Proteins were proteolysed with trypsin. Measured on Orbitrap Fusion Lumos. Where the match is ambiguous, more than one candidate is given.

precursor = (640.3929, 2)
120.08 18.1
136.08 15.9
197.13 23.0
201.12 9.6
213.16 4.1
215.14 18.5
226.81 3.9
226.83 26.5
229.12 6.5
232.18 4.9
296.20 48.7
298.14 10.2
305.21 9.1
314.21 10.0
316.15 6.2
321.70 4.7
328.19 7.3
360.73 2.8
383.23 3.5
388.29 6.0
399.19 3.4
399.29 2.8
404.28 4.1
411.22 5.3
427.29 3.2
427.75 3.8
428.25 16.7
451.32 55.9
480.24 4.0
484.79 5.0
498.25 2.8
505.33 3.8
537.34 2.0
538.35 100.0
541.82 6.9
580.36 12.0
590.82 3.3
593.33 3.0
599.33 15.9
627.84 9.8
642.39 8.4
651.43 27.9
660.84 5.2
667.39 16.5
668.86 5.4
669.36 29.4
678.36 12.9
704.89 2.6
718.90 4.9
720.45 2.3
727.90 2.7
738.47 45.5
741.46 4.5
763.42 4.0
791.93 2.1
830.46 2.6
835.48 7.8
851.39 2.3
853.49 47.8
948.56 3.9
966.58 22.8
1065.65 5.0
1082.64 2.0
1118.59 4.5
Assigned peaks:
| m/z | ion |
|---|---|
| 451.32 | y1 |
| 538.35 | y2 |
| 651.43 | y3 |
| 738.47 | y4 |
| 853.49 | y5 |
| 966.58 | y6 |
| 1065.65 | y7 |
| 215.14 | b2 |
| 314.21 | b3 |
| 427.29 | b4 |
| 720.45 | y4-H2O |
| 360.73 | y4-H2O++ |
| 835.48 | y5-H2O |
| 948.56 | y6-H2O |
| 197.13 | b2-H2O |
| 296.20 | b3-H2O |
| 399.29 | a4 |
| 201.12 | internal TV |
| 213.16 | internal VL |
| 229.12 | internal LD |
| 298.14 | internal LDS-H2O |
| 316.15 | internal LDS |
| 328.19 | internal VLD |
| 305.21 | cleaved tag |
Proposed peptide: LTVLDSLSK(tmtpro) [99%]
Precursor error: -0.6 ppm
Backbone bonds with an ion: 7 of 8
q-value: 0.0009
Neutral mass: 1278.771 Da
Residues whose order the peaks leave open: L1-T2